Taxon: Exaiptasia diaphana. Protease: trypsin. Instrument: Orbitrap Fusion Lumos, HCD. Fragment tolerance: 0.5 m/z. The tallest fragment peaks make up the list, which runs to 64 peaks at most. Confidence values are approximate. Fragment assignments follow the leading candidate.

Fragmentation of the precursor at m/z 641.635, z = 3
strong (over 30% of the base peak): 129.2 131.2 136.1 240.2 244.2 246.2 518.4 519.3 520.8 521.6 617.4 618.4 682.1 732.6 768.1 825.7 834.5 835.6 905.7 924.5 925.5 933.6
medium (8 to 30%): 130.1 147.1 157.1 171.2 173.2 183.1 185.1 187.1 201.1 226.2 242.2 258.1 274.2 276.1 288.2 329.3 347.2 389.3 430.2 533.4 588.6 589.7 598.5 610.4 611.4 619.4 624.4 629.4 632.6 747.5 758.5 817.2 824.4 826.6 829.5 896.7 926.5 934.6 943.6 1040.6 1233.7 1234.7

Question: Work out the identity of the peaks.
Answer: 129.2 (y1-H2O); 147.1 (y1); 226.2 (y2-H2O); 244.2 (y2); 246.2 (a2); 274.2 (b2); 389.3 (b3); 588.6 (b11^2+ or y10^2+); 617.4 (y11^2+); 618.4 (y5); 619.4 (y5 isotope); 682.1 (y12^2+); 732.6 (y13^2+); 747.5 (y6); 768.1 (y14^2+); 825.7 (y15^2+); 834.5 (y7); 835.6 (y7 isotope); 905.7 (y16^2+); 933.6 (y8); 934.6 (y8 isotope); 1233.7 (y11); 1234.7 (y11 isotope)

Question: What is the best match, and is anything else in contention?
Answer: LC[Carbamidomethyl]DATEGNEVSEARFPK
Conf.: 0.99

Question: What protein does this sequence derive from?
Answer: Uncharacterized protein (A0A913WQJ2), residues 685 to 701.

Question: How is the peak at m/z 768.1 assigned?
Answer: The peak at m/z 768.1 comes from y14^2+, that is, the last 14 residues (ATEGNEVSEARFPK), charge 2+.